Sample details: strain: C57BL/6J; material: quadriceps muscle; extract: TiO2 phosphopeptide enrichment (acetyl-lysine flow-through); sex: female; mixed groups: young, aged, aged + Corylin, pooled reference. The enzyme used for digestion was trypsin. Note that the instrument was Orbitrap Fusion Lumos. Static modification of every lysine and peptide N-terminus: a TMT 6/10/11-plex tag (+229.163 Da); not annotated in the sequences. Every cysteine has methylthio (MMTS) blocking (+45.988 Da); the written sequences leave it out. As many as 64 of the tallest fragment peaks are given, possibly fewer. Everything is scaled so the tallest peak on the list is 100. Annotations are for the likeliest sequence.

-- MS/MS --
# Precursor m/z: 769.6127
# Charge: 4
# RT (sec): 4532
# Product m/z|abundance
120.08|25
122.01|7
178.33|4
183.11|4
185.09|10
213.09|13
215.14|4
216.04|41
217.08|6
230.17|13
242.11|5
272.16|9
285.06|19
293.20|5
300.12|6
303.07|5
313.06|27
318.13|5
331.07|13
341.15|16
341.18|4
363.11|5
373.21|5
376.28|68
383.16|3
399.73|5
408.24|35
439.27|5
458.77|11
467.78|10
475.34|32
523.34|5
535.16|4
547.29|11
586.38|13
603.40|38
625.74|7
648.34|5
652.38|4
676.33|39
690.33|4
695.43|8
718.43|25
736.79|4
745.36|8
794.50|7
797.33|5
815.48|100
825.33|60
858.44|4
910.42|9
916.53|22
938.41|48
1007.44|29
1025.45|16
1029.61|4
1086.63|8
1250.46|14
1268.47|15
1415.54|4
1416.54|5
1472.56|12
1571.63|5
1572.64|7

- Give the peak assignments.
  376.28 -> y1, 475.34 -> y2, 603.40 -> y3, 718.43 -> y4, 815.48 -> y5, 408.24 -> y5^2, 916.53 -> y6, 458.77 -> y6^2, 1029.61 -> y7, 1086.63 -> y8, 547.29 -> b3, 676.33 -> b4, 825.33 -> b5, 938.41 -> b6, 1025.45 -> b7, 1268.47 -> b8, 1415.54 -> b9, 1472.56 -> b10, 1571.63 -> b11, 586.38 -> y3-NH3, 399.73 -> y5-NH3^2, 1007.44 -> b7-H2O, 1250.46 -> b8-H2O, 648.34 -> a4, 797.33 -> a5, 910.42 -> a6, 185.09 -> int(PD-CO), 213.09 -> int(PD), 215.14 -> int(LT), 217.08 -> int(SE), 272.16 -> int(TGL), 300.12 -> int(SET-H2O), 303.07 -> int(SY(+79.97)-CO), 313.06 -> int(SY(+79.97)-H2O), 318.13 -> int(SET), 331.07 -> int(SY(+79.97)), 341.15 -> int(PDQ), 373.21 -> int(TTGL), 535.16 -> int(SY(+79.97)FG), 120.08 -> immonium F, 216.04 -> immonium Y(ph), 230.17 -> cleaved tag, 1416.54 -> b9+i, 1572.64 -> b11+i

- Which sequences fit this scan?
  #1 STEECLSY(+79.97)FGVSETTGLTPDQVK (99%)

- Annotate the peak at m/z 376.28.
  The peak at m/z 376.28 is y1: the last residue (K), charge 1+.

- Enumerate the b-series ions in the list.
  b3, b4, b5, b6, b7, b8, b9, b10 and b11.